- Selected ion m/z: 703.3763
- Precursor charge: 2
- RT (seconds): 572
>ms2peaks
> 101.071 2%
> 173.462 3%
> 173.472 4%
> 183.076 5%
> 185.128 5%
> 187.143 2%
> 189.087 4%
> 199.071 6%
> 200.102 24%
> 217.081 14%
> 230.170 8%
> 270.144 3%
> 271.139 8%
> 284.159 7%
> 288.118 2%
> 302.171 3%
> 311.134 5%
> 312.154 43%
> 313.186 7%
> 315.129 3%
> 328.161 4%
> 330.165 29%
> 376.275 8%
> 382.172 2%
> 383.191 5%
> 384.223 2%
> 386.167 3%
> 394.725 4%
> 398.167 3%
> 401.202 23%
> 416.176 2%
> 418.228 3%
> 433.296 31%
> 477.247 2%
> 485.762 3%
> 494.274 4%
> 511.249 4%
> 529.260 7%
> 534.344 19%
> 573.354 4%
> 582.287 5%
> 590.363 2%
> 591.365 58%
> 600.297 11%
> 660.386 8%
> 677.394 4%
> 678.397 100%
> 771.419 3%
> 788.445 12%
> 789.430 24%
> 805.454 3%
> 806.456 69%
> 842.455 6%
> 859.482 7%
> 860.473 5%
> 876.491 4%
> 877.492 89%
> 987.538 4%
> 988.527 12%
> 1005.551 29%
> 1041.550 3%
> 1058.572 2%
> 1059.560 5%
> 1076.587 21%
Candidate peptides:
* DTIAQAQSGTGK(+229.16) (very high)
PTMs: a TMT 6/10/11-plex tag on K12
Formula: C55[13C]4H101N16[15N]O22
Calculated monoisotopic mass: 1404.7412 Da
Error: -2.2 ppm
Matched intensity: 91%
Source protein: RNA helicase (CTHT_0027620, G0S768)
Organism: Chaetomium thermophilum
Observed mass: 1404.738 Da
What each peak is: imm. Q (101.071) | int(IA) (185.128) | a2 (189.087) | b2-H2O (199.071) | int(AQ) (200.102) | b2 (217.081) | whole tag (230.170) | int(AQA) (271.139) | a3 (302.171) | b3-H2O (312.154) | int(IAQ) (313.186) | int(QAQ) (328.161) | b3 (330.165) | y1 (376.275) | b4-H2O (383.191) | int(IAQA) (384.223) | y6-H2O(2+) (394.725) | b4 (401.202) | y2 (433.296) | y8-H2O(2+) (494.274) | b5-H2O (511.249) | b5 (529.260) | y3 (534.344) | y4-H2O (573.354) | b6-H2O (582.287) | y4 (591.365) | b6 (600.297) | y5-H2O (660.386) | y5 (678.397) | y6-H2O (788.445) | y6-NH3 (789.430) | y6 (806.456) | y7-H2O (859.482) | y7-NH3 (860.473) | y7 (877.492) | y8-H2O (987.538) | y8-NH3 (988.527) | y8 (1005.551) | y9-H2O (1058.572) | y9-NH3 (1059.560) | y9 (1076.587)

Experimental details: Sample origin: Thermochaetoides thermophila. Experimental condition: strain: CGMCC 3.17990; material: mycelium; medium: CCM medium; time: 3 days growth; temperature: 30, 50 and 55 °C mixed in one TMT set; fraction: 5. Proteolysis: trypsin. Mass spectrometer: Q Exactive Plus. Fragmentation method: HCD.